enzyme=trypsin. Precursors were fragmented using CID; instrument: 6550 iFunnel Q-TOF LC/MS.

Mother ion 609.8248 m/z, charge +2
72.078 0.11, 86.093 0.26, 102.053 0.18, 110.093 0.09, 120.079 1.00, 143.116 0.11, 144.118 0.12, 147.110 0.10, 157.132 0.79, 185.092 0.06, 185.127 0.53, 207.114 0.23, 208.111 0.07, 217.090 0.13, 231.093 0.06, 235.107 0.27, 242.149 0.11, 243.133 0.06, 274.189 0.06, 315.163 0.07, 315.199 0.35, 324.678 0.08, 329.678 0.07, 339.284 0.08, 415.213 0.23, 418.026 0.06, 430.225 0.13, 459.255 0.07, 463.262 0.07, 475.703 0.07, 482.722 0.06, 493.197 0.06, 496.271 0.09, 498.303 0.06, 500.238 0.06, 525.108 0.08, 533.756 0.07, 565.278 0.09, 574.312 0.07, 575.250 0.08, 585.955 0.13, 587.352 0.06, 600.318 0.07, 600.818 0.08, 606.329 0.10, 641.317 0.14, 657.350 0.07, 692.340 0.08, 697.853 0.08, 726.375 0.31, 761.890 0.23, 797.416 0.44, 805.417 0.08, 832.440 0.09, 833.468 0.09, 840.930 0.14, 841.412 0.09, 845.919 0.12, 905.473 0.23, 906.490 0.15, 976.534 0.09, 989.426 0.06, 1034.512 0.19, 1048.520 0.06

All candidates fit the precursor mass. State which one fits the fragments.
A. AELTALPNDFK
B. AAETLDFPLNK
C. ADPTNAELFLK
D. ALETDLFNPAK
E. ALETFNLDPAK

E

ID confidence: 0.99
Fragment ions: 147.110 -> y1, 315.199 -> y3, 430.225 -> y4, 657.350 -> y6, 905.473 -> y8, 1034.512 -> y9, 574.312 -> y10^2, 185.127 -> b2, 415.213 -> b4, 157.132 -> a2, 600.818 -> parent-18^2, 86.093 -> immonium L/I, 102.053 -> immonium E, 120.079 -> immonium F